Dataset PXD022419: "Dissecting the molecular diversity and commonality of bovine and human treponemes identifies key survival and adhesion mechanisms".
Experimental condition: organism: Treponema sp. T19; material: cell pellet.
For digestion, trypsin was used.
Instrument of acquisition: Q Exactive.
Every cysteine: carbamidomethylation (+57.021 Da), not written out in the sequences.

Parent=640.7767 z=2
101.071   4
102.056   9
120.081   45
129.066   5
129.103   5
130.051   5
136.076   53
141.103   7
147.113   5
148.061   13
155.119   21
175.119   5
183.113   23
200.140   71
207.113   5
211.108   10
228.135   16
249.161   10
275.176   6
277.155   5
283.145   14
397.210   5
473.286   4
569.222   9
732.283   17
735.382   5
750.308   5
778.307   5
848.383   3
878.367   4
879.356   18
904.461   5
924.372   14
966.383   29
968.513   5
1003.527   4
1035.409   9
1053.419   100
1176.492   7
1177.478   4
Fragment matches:
1053.419  y10
200.140  a2
136.076  Imm-Y
120.081  Imm-F
966.383  y9
879.356  y8
732.283  y7
228.135  b2
148.061  y1
211.108  b2-NH3
1035.409  y10-H2O
569.222  y6
102.056  Imm-E
130.051  y1-H2O
129.066  internal-GA
101.071  internal-GA-CO
Best match: NLSSFYAAEGAE plus a sodium ion in place of a proton (+21.982 Da), site not determined
How sure: 90%
Observed mass: 1279.539 Da